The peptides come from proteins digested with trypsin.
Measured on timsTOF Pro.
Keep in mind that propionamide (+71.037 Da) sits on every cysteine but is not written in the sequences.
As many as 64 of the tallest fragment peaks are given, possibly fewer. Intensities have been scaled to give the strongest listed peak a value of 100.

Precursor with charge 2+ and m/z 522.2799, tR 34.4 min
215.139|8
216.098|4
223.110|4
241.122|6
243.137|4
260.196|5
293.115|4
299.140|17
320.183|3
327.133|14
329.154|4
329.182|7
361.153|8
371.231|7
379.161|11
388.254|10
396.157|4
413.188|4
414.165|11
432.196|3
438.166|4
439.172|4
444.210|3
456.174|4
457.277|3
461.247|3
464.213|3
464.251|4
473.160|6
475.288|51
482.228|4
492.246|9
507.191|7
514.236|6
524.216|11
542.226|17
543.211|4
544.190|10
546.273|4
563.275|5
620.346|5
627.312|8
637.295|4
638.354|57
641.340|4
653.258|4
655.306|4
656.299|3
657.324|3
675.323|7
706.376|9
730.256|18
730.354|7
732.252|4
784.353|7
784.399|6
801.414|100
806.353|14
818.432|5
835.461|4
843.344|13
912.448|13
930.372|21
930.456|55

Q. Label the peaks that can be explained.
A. 215.139 a2, 216.098 internal-SQ, 243.137 b2, 260.196 y2, 293.115 internal-EY, 299.140 internal-YY-CO, 327.133 internal-YY, 329.182 internal-SQL, 361.153 internal-YSQ-H2O, 371.231 y3-NH3, 379.161 internal-YSQ, 388.254 y3, 396.157 internal-YYS-H2O, 414.165 internal-YYS, 438.166 internal-EYY-H2O, 456.174 internal-EYY, 457.277 y4-H2O, 475.288 y4, 492.246 internal-YSQL, 542.226 internal-YYSQ, 543.211 internal-EYYS, 620.346 y5-H2O, 638.354 y5, 656.299 b5, 784.353 b6, 784.399 y6-NH3, 801.414 y6, 912.448 y7-H2O, 930.456 y7

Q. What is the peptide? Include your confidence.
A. IEYYSQLK
Confidence: 99%
Other candidates: none